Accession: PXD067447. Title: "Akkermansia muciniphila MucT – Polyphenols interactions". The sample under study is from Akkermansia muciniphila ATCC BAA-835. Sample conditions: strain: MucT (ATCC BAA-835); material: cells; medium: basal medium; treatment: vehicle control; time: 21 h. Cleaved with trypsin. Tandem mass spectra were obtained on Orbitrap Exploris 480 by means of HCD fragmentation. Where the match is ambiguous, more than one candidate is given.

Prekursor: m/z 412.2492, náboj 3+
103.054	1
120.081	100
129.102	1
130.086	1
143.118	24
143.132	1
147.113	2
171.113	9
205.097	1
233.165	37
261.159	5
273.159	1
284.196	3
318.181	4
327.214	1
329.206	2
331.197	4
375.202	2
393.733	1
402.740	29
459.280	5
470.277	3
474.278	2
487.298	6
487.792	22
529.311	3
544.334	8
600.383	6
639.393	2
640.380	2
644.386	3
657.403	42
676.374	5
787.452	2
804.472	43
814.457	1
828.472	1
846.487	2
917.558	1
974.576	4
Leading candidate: FLGLFGIRPSK - 0.99
Chemical formula: C60H95N15O13
Calculated mass: 1233.7234 Da
Intensity explained: 95%
Bonds covered: 9 of 10
Protein: RNP-1 like RNA-binding protein (Amuc_0967, B2UQR4)
Location: 53-63
Precursor neutral mass: 1233.726 Da
Residues whose order the peaks leave open: P9-S10
Marked peaks:
- imm(F), 120.08
- y1-H2O, 129.10
- y1-NH3, 130.09
- int. LG-CO, 143.12
- y1, 147.11
- int. LG, 171.11
- int. FG, 205.10
- a2, 233.17
- b2, 261.16
- int. LGL, 284.20
- b3, 318.18
- int. GIR, 327.21
- y6²⁺, 329.21
- y3, 331.20
- int. GLFG, 375.20
- y7-H2O²⁺, 393.73
- y7²⁺, 402.74
- y8²⁺, 459.28
- y4-NH3, 470.28
- y4, 487.30
- y9²⁺, 487.79
- y10²⁺, 544.33
- y5, 600.38
- y6-H2O, 639.39
- y6-NH3, 640.38
- y6, 657.40
- y7-NH3, 787.45
- y7, 804.47
- y8, 917.56
- y9, 974.58